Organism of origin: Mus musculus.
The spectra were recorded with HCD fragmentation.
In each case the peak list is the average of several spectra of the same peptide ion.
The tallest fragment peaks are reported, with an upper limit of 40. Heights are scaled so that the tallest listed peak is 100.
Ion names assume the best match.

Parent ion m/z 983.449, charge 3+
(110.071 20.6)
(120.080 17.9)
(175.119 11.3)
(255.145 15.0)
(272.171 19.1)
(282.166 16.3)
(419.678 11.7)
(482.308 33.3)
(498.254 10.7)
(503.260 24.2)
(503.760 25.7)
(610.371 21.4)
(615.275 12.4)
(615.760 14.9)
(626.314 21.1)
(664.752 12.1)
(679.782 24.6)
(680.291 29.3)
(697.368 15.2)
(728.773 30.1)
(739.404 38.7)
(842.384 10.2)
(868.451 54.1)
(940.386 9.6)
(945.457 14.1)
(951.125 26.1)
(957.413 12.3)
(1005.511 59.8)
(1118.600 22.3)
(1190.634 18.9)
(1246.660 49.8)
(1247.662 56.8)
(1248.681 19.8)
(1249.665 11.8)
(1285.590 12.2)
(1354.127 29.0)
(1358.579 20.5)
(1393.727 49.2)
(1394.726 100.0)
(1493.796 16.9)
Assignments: 175.12 = y1 | 272.17 = y2 | 482.31 = y4 | 610.37 = y5 | 739.40 = y6 | 868.45 = y7 | 1005.51 = y8 | 503.26 = y8²⁺ | 1118.60 = y9 | 1246.66 = y11 | 1393.73 = y12 | 697.37 = y12²⁺ | 282.17 = b1 | 940.39 = b6 | 728.77 = b11²⁺ | 255.15 = y2-NH3 | 498.25 = b3-H3PO4 | 626.31 = b4-H3PO4 | 842.38 = b6-H3PO4 | 957.41 = b7-H3PO4 | 615.28 = b10-H3PO4²⁺ | 1358.58 = b11-H3PO4 | 679.78 = b11-H3PO4²⁺ | 110.07 = imm. H | 120.08 = imm. F | 503.76 = y8²⁺ M+1 | 680.29 = b11-H3PO4²⁺ M+1 | 1247.66 = y11 M+1 | 1248.68 = y11 M+2 | 1249.67 = y11 M+3
Top hit: [iTRAQ4plex]-HFS[Phospho]QSEDTGNEVFGALHEEQPLPR, 0.70; or [iTRAQ4plex]-HFSQS[Phospho]EDTGNEVFGALHEEQPLPR, 0.25
These differ only in where the modification sits.
Organism: Mus musculus